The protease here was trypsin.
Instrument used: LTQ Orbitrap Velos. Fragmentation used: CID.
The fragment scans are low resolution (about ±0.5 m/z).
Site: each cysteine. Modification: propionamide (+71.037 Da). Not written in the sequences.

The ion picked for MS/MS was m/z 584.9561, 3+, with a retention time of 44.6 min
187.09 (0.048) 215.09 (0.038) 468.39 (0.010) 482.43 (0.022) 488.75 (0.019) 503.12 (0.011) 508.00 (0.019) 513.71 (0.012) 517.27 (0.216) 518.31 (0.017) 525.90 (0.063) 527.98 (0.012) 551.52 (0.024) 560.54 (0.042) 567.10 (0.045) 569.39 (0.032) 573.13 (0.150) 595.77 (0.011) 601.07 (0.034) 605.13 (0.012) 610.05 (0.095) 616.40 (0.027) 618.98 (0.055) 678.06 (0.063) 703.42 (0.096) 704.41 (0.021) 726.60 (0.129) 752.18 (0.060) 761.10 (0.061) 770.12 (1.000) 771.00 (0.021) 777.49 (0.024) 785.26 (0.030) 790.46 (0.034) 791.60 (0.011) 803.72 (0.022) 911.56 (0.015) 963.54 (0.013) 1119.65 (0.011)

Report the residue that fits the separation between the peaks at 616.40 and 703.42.
The interval measures 87.02 and matches serine (S), residue mass 87.03.

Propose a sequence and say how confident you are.
* DVSPHLQWSSVPDGTK: 99%

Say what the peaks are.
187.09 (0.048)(a(2)) 215.09 (0.038)(b(2)) 468.39 (0.010)(unknown) 482.43 (0.022)(b(8)²⁺) 488.75 (0.019)(unknown) 503.12 (0.011)(unknown) 508.00 (0.019)(unknown) 513.71 (0.012)(unknown) 517.27 (0.216)(y(5)) 518.31 (0.017)(unknown) 525.90 (0.063)(b(9)²⁺) 527.98 (0.012)(unknown) 551.52 (0.024)(unknown) 560.54 (0.042)(b(10)-H2O²⁺) 567.10 (0.045)(unknown) 569.39 (0.032)(b(10)²⁺) 573.13 (0.150)(unknown) 595.77 (0.011)(unknown) 601.07 (0.034)(unknown) 605.13 (0.012)(unknown) 610.05 (0.095)(unknown) 616.40 (0.027)(y(6)) 618.98 (0.055)(b(11)²⁺) 678.06 (0.063)(y(12)²⁺) 703.42 (0.096)(y(7)) 704.41 (0.021)(y(7) iso1) 726.60 (0.129)(y(13)²⁺) 752.18 (0.060)(unknown) 761.10 (0.061)(y(14)-H2O²⁺) 770.12 (1.000)(y(14)²⁺) 771.00 (0.021)(unknown) 777.49 (0.024)(b(7)) 785.26 (0.030)(unknown) 790.46 (0.034)(y(8)) 791.60 (0.011)(y(8) iso1) 803.72 (0.022)(unknown) 911.56 (0.015)(unknown) 963.54 (0.013)(b(8)) 1119.65 (0.011)(unknown)

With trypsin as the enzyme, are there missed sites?
Missed sites: 0.

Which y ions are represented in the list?
y5, y6, y7, y8, y12, y13 and y14.